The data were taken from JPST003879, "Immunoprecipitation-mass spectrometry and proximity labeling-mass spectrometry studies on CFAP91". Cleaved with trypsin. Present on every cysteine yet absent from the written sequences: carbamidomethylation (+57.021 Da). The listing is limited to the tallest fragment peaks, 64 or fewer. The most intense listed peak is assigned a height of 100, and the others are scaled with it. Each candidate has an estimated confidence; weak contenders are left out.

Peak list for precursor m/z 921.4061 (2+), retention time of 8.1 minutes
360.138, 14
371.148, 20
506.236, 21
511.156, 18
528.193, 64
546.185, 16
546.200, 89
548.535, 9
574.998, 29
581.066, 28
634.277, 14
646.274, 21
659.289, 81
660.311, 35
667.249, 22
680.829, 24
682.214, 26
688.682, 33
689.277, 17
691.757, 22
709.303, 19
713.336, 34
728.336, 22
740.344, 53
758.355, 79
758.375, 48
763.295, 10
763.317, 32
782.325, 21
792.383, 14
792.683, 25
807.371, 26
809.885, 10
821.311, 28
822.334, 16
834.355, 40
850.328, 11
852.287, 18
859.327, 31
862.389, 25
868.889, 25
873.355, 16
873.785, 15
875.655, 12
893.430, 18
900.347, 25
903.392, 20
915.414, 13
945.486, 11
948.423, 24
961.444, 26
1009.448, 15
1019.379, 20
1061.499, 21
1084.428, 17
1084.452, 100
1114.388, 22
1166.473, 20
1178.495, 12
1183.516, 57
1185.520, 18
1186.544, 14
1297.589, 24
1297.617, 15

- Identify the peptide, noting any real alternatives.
  1) TEEGEIVYSAEESENR, very strong

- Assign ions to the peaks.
  360.138 is b3, 528.193 is b5-H2O, 546.200 is b5, 634.277 is y5, 659.289 is b6, 740.344 is b7-H2O, 758.355 is b7, 763.317 is y6, 834.355 is y7, 1084.452 is y9, 1183.516 is y10